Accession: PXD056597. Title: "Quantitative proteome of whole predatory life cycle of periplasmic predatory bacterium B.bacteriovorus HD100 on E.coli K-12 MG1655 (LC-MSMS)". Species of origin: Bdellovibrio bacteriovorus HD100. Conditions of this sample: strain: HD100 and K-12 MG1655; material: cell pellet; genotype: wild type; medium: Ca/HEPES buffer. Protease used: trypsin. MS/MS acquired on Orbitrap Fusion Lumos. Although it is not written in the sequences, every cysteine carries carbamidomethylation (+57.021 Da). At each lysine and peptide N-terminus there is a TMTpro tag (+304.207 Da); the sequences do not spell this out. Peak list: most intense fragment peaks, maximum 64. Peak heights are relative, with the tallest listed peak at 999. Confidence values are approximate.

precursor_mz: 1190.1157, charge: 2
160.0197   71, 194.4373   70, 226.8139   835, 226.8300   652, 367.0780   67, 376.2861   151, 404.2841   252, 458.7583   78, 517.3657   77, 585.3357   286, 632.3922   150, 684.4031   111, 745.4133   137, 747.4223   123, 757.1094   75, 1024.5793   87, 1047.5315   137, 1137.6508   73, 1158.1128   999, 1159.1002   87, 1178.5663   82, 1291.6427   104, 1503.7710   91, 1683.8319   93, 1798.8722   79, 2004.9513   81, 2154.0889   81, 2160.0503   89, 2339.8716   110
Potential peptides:
1. VIDDEGNMLGVM[Oxidation]TVPEALR: 98%
Mods: oxidation on M12
Share of listed intensity explained: 53%
Cleavages seen: 10 of 18
Labelled peaks: y5 585.3357, y6 684.4031, y14 1503.7710, b1 404.2841, b2 517.3657, b3 632.3922, b4 747.4223, b7 1047.5315, b8 1178.5663, b9 1291.6427, y10-CH4SO 1024.5793, y16-CH4SO 1683.8319, y17-CH4SO 1798.8722, a1 376.2861, parent-CH4SO 2+ 1158.1128